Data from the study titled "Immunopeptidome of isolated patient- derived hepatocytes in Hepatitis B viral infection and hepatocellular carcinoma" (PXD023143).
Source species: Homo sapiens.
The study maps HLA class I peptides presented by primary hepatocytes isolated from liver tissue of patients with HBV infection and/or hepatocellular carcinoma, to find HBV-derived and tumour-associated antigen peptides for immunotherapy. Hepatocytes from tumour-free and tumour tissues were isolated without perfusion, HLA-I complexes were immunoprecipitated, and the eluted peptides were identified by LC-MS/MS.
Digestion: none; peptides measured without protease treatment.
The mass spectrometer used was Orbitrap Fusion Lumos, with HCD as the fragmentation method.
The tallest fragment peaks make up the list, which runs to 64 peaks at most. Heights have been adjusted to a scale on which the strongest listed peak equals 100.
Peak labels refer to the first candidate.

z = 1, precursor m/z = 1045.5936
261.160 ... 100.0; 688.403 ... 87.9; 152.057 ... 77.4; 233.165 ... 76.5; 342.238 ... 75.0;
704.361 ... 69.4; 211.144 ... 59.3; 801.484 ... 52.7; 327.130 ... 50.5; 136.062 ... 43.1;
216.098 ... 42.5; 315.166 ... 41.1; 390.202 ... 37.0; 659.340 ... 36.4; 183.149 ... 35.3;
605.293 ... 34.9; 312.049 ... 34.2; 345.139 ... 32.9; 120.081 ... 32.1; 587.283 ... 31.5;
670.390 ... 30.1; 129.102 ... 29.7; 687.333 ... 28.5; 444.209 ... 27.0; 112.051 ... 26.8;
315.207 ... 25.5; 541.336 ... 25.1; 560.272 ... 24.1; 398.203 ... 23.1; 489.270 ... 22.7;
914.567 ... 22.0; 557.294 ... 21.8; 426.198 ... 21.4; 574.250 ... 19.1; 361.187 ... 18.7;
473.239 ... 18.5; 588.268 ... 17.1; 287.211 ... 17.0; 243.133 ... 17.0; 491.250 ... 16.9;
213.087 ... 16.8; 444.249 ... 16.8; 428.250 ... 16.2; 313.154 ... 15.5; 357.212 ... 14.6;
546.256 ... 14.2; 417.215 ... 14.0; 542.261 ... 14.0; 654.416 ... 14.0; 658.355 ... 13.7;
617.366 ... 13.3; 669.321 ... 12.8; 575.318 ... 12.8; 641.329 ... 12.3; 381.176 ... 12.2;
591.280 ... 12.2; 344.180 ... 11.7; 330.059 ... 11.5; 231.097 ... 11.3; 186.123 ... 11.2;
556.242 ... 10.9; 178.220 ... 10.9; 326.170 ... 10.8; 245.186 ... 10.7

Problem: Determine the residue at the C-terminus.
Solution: The residue is leucine or isoleucine (L/I).

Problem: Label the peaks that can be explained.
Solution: y2 = 245.186, y3 = 342.238, b2 = 261.160, b3 = 390.202, b4 = 491.250, b5 = 605.293, b6 = 704.361, b4-H2O = 473.239, b5-H2O = 587.283, b5-NH3 = 588.268, b6-NH3 = 687.333, a2 = 233.165, int. TNV = 315.166, int. LET-H2O = 326.170, int. ETN-H2O = 327.130, int. LET = 344.180, int. ETN = 345.139, int. ETNV = 444.209, immonium F = 120.081

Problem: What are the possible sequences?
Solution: FLETNVPLL
Assignment confidence: 0.99

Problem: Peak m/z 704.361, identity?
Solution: The m/z 704.361 peak is b6, meaning the first 6 residues (FLETNV), charge 1+.